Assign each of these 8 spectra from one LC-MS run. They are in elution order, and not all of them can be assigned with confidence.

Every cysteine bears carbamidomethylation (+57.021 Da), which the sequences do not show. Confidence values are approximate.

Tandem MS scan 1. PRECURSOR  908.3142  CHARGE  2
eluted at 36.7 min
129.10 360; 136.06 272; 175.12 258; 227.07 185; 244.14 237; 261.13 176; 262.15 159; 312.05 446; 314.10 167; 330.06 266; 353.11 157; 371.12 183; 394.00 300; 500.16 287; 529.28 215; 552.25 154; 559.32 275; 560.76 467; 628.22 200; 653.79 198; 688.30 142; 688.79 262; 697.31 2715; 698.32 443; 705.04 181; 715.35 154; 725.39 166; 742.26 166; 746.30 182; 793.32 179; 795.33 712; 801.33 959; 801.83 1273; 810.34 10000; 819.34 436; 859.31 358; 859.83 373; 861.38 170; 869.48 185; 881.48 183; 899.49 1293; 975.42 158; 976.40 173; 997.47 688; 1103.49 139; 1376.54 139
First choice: [+42.0106]-S[+79.9663]DSGEQNYGERES[+79.9663]R
Conf.: almost certain, 98%
Calculated monoisotopic mass: 1814.6146 Da
Bond coverage: 3 of 13
Peak labels: y1 +R at 175.12, y7 at 976.40, y12++ at 746.30, y2-H3PO4 at 244.14, y4-H3PO4 at 529.28, y6-H3PO4 at 715.35, y6-H2O at 795.33, y9-H3PO4++ at 560.76, y11-H3PO4++ at 653.79, y12-H3PO4++ at 697.31, b2-H3PO4 at 227.07, b3-H3PO4 at 314.10, b4-H3PO4 at 371.12, b5-H3PO4 at 500.16, b6-H3PO4 at 628.22, b7-H3PO4 at 742.26, b12-H3PO4 at 1376.54

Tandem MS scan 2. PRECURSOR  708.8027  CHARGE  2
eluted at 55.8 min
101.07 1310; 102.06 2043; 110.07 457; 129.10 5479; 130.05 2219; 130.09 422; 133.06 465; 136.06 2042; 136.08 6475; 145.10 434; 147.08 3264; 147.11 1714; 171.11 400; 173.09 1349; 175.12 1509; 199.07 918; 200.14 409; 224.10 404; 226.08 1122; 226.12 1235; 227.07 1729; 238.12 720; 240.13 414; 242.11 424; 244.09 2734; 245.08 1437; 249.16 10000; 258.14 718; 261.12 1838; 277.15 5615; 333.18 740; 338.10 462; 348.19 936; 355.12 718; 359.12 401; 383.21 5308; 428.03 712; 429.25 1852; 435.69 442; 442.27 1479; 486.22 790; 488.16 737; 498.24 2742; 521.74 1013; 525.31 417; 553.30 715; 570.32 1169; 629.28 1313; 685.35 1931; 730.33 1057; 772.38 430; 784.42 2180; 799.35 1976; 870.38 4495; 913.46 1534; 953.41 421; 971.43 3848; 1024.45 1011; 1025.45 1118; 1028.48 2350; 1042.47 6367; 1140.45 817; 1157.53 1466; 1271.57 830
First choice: YLATAS[+79.9663]TMDHAR
Conf.: almost certain, 98%
Calculated monoisotopic mass: 1415.5905 Da
Bond coverage: 7 of 11
Peak labels: y1 +R at 175.12, y3 +HA at 383.21, y4 +D at 498.24, y5 +M at 629.28, y6 +T at 730.33, y10 at 1140.45, b2 +YL at 277.15, b3 +A at 348.19, y7-H3PO4 at 799.35, y8-H3PO4 at 870.38, y8-H3PO4++ at 435.69, y9-H3PO4 at 971.43, y9-H3PO4++ at 486.22, y10-H3PO4 at 1042.47, y10-H3PO4++ at 521.74, a2 at 249.16, int AT-CO at 145.10, int AT at 173.09, Imm-H at 110.07, Imm-Y at 136.08

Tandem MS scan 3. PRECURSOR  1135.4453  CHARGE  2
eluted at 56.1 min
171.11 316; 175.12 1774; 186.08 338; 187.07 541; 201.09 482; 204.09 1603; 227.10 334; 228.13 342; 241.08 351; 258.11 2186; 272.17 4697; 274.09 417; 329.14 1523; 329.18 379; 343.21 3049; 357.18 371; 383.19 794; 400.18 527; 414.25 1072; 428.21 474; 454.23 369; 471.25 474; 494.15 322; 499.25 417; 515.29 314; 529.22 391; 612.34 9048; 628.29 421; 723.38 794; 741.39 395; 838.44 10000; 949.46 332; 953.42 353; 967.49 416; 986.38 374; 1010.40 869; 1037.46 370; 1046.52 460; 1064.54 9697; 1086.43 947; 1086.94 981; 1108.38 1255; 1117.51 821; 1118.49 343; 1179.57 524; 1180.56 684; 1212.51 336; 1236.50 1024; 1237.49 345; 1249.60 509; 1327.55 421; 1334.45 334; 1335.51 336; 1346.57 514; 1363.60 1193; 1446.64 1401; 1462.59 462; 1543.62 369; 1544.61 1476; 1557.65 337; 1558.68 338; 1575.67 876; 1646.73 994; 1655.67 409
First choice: VAGEAAET[+79.9663]DS[+79.9663]DPEPEPTAAPR
Conf.: almost certain, 99%
Calculated monoisotopic mass: 2268.8825 Da
Bond coverage: 18 of 20
Peak labels: y1 +R at 175.12, y2 +P at 272.17, y3 +A at 343.21, y4 +A at 414.25, y5 +T at 515.29, y6 +P at 612.34, y7 +E at 741.39, y8 +P at 838.44, y9 +E at 967.49, y10 +P at 1064.54, y11 +D at 1179.57, y12 +S[+79.9663] at 1346.57, b2 +VA at 171.11, b3 +G at 228.13, b4 +E at 357.18, b5 +A at 428.21, b6 +A at 499.25, b7 +E at 628.29, y7-H2O at 723.38, y9-H2O at 949.46, y10-H2O at 1046.52, y13-H3PO4 at 1363.60, y14-H3PO4 at 1544.61, b11-H3PO4 at 1108.38, a4 at 329.18, a6 at 471.25, int GE at 187.07, int EA at 201.09, int PE at 227.10, int AGE at 258.11, int AGEA at 329.14

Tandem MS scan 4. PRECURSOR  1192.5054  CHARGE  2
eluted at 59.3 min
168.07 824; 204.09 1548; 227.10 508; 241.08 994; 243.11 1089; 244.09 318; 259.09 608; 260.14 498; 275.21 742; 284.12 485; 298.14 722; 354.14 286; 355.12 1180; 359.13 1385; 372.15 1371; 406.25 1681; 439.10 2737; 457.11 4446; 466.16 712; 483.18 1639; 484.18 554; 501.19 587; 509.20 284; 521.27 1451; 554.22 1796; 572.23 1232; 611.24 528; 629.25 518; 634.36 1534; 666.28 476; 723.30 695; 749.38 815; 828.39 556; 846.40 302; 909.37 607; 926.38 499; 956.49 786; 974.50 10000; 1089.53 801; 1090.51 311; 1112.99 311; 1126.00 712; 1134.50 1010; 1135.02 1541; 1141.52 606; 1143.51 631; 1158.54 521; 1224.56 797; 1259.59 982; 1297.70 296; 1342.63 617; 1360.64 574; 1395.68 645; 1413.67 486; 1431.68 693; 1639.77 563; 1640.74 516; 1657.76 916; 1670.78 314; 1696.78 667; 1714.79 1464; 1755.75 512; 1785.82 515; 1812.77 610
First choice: EENQAGPEATTS[+79.9663]DPQDLDMKK
Conf.: highly likely, 85%
Lower-ranked matches: EENQAGPEATT[+79.9663]SDPQDLDMKK [less likely, 10%]
The doubt is over which residue is modified.
Calculated monoisotopic mass: 2382.9887 Da
Bond coverage: 12 of 20
Peak labels (top candidate): y2 +KK at 275.21, y3 +M at 406.25, y4 +D at 521.27, y5 +L at 634.36, y6 +D at 749.38, y8 +PQ at 974.50, y9 +D at 1089.53, y15 at 1755.75, y16 +G at 1812.77, b2 +EE at 259.09, b4 +NQ at 501.19, b5 +A at 572.23, b6 +G at 629.25, b9 +PEA at 926.38, y8-H2O at 956.49, y10-H3PO4 at 1158.54, y11-H3PO4 at 1259.59, y12-H3PO4 at 1360.64, y13-H3PO4 at 1431.68, y15-H3PO4 at 1657.76, y16-H3PO4 at 1714.79, y17-H3PO4 at 1785.82, b2-H2O at 241.08, b3-H2O at 355.12, b4-H2O at 483.18, b5-H2O at 554.22, b6-H2O at 611.24, precursor-H3PO4++ at 1143.51, int PE at 227.10, int NQ at 243.11, int EN at 244.09, int MK at 260.14, int GPE at 284.12, int PEA at 298.14, int ENQ-H2O at 354.14, int ENQ at 372.15

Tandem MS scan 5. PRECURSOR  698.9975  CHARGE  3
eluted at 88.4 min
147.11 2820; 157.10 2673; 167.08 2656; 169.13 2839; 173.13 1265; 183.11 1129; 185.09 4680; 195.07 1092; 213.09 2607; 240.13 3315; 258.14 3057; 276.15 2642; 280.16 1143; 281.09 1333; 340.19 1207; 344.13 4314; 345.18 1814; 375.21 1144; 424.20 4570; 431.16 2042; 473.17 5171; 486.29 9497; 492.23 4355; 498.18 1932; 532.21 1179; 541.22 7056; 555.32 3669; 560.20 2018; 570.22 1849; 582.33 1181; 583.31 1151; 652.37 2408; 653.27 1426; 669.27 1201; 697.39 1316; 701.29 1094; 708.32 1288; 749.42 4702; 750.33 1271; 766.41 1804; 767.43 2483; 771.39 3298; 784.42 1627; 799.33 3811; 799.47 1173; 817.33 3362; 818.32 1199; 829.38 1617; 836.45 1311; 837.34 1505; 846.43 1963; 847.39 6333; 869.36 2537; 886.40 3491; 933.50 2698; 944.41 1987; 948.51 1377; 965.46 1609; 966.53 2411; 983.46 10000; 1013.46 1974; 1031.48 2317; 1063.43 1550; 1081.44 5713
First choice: LSPSKSPSLS[+79.9663]PSPPS[+79.9663]PLEK
Conf.: more likely than not, 75%
Lower-ranked matches: LS[+79.9663]PSKSPSLSPSPPS[+79.9663]PLEK [less likely, 15%]
The doubt is over which residue is modified.
Peak labels (top candidate): y1 +K at 147.11, y2 +E at 276.15, y4 +PL at 486.29, y6 +PS[+79.9663] at 750.33, y7 +P at 847.39, y7++ at 424.20, y9 +PS at 1031.48, b8 at 784.42, y2-H2O at 258.14, y5-H3PO4 at 555.32, y6-H3PO4 at 652.37, y7-H3PO4 at 749.42, y7-H2O at 829.38, y7-H3PO4++ at 375.21, y8-H3PO4 at 836.45, y9-H3PO4 at 933.50, y9-H2O at 1013.46, b2-H2O at 183.11, b3-H2O at 280.16, b6-H2O at 582.33, b7-H2O++ at 340.19, b8-H2O at 766.41, b10-H3PO4 at 966.53, a2 at 173.13, int PPS[+79.9663]PLE at 701.29

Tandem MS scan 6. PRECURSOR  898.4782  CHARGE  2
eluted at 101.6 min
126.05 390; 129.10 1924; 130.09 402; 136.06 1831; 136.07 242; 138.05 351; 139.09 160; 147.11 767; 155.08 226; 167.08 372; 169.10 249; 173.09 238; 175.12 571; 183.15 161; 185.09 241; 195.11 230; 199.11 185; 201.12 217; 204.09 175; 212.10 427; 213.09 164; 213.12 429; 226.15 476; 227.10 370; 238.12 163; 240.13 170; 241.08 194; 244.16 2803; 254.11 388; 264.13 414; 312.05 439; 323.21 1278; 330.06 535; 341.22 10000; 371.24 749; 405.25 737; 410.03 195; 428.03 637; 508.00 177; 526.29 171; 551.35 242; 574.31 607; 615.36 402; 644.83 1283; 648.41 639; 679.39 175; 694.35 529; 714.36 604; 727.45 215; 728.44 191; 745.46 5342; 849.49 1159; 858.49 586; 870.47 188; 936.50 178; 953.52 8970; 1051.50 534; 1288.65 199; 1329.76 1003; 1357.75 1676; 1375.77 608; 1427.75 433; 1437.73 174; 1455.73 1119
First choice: LTRPFPTGT[+79.9663]PPPLPPK
Conf.: highly likely, 95%
Calculated monoisotopic mass: 1794.9434 Da
Bond coverage: 8 of 15
Peak labels: y1 +K at 147.11, y2 +P at 244.16, y3 +P at 341.22, y5 +PL at 551.35, y6 +P at 648.41, y7 +P at 745.46, b3 +LTR at 371.24, b5 +PF at 615.36, b9 at 1051.50, b13 at 1455.73, y1-H2O at 129.10, y1-NH3 at 130.09, y2-H2O at 226.15, y3-H2O at 323.21, y7-NH3 at 728.44, b9-H3PO4 at 953.52, b11-H3PO4++ at 574.31, b13-H3PO4 at 1357.75, b13-H2O at 1437.73, b13-H3PO4++ at 679.39, a13 at 1427.75, precursor-H3PO4++ at 849.49, int PP at 195.11, int PT at 199.11

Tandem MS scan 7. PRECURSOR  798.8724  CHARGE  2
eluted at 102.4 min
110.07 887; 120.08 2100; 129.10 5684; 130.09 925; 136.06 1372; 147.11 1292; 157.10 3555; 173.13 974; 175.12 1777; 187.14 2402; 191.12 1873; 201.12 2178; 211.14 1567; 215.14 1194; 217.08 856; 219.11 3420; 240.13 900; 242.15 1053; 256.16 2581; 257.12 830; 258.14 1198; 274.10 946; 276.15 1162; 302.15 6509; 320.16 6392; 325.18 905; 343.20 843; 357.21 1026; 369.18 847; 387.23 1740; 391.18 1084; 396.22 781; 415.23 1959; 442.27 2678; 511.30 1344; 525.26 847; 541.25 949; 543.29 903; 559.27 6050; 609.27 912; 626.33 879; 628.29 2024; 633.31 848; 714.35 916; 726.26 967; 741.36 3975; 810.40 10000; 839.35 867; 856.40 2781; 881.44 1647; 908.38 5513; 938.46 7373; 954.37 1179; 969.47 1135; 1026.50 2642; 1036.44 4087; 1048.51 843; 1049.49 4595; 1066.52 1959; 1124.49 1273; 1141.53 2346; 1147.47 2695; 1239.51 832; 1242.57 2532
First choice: AFTIQGAPSDS[+79.9663]GPLR
Conf.: almost certain, 99%
Calculated monoisotopic mass: 1595.7345 Da
Bond coverage: 7 of 14
Peak labels: y1 +R at 175.12, y4 +GPL at 442.27, y5 +S[+79.9663] at 609.27, y8 +PSD at 908.38, y10 +GA at 1036.44, b2 +AF at 219.11, b3 +T at 320.16, y8-H3PO4 at 810.40, y9-H3PO4 at 881.44, y10-H3PO4 at 938.46, y11-H3PO4 at 1066.52, y11-NH3 at 1147.47, y14-H3PO4++ at 714.35, b3-H2O at 302.15, b4-H2O at 415.23, b5-H2O at 543.29, a2 at 191.12, int TI-CO at 187.14, int PL at 211.14, int TI at 215.14, int IQ at 242.15, int QGA at 257.12, int TIQ-H2O at 325.18, int TIQ at 343.20, Imm-F at 120.08

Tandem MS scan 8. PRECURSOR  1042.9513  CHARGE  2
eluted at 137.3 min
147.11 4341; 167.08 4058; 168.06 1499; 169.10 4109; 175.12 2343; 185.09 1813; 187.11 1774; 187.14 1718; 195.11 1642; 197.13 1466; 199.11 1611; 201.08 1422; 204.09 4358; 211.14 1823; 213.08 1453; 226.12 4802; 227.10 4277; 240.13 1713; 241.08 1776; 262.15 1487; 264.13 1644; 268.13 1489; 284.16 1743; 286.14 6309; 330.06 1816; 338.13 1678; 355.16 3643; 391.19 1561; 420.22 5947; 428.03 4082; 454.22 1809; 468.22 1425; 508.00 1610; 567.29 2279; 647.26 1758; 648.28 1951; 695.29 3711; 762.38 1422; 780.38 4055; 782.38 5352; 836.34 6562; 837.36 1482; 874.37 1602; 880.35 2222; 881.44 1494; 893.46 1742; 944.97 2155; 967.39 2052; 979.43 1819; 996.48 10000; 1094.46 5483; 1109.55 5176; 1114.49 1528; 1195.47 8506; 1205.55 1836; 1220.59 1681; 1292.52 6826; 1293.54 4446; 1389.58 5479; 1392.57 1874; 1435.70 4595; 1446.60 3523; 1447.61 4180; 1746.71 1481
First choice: LGDVS[+79.9663]PTQIDVSQFGS[+79.9663]FK
Conf.: almost certain, 98%
Calculated monoisotopic mass: 2083.8905 Da
Bond coverage: 5 of 17
Peak labels: y1 +K at 147.11, y7 at 880.35, y8 +V at 979.43, y9 +D at 1094.46, b3 +LGD at 286.14, b11 at 1205.55, y4-H3PO4 at 420.22, y5-H3PO4 at 567.29, y5-H2O at 647.26, y7-H3PO4 at 782.38, y8-H3PO4 at 881.44, y9-H3PO4 at 996.48, y10-H3PO4 at 1109.55, y13-H3PO4 at 1435.70, b3-H2O at 268.13, b5-H3PO4 at 454.22, b8-H3PO4 at 780.38, b9-H3PO4 at 893.46

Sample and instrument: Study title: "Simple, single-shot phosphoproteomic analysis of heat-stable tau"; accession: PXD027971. Species in the dataset: Macaca mulatta and Rattus norvegicus. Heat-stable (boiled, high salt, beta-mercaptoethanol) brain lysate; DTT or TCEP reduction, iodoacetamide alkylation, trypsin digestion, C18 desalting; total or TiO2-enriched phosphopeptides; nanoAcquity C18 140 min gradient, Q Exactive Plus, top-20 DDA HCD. Experimental condition: material: dorsolateral prefrontal cortex; time: 28.6 years of age; age group: aged; extract: heat-stable fraction, TiO2 phosphopeptide enrichment. Digested with trypsin.